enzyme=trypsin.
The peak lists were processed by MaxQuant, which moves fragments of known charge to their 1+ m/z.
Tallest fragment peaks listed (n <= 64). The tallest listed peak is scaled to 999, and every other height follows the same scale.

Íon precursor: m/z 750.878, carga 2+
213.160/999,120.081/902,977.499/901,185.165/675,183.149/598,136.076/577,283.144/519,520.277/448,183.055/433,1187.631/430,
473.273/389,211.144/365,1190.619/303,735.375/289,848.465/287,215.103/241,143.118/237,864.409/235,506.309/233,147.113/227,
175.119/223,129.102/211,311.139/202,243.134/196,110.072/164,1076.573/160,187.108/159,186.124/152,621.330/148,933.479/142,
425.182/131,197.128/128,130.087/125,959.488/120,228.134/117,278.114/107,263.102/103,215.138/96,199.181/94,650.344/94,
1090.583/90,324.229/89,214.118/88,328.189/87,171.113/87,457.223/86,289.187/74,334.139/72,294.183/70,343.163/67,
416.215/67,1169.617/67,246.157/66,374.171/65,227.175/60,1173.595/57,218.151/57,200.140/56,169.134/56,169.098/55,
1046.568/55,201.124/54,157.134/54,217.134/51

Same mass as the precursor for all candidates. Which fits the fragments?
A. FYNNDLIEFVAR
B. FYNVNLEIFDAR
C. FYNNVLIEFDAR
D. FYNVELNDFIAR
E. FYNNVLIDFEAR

The peptide is FYNVELNDFIAR (D).

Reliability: firm
Identified fragments: 120.08 (imm F), 136.08 (imm Y), 175.12 (y1), 246.16 (y2), 283.14 (a2), 311.14 (b2), 343.16 (int NVE), 425.18 (b3), 506.31 (y4), 621.33 (y5), 735.38 (y6), 848.47 (y7), 959.49 (y8-H2O), 977.50 (y8), 1076.57 (y9), 1173.60 (y10-NH3), 1190.62 (y10)